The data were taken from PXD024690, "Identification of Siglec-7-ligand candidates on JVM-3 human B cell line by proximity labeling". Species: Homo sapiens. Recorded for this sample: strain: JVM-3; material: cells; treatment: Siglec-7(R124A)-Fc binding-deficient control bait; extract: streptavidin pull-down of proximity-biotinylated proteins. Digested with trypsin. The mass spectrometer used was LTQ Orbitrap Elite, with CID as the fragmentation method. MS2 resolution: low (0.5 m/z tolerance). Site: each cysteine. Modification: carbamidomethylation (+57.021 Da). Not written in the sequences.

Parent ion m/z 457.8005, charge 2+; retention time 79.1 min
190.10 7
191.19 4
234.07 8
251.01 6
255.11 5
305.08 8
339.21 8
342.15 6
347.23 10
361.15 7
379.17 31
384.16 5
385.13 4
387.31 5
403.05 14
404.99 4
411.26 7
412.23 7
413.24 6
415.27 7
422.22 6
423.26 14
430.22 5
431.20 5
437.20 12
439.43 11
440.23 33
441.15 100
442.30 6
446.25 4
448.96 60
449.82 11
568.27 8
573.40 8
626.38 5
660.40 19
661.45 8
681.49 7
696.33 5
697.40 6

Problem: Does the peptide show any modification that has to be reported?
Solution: Yes. On the peptide: formylation on the N-terminus.

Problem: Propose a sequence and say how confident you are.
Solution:
1. [Formyl]-LLSILLSK (90%)

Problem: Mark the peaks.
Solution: y2+ (234.07), b2+ (255.11), b3+ (342.15), y3+ (347.23), y7++ (387.31), b4-H2O+ (437.20), parent-H2O++ (448.96), b5+ (568.27), y5+ (573.40), y6+ (660.40), y6+ iso1 (661.45), b6+ (681.49)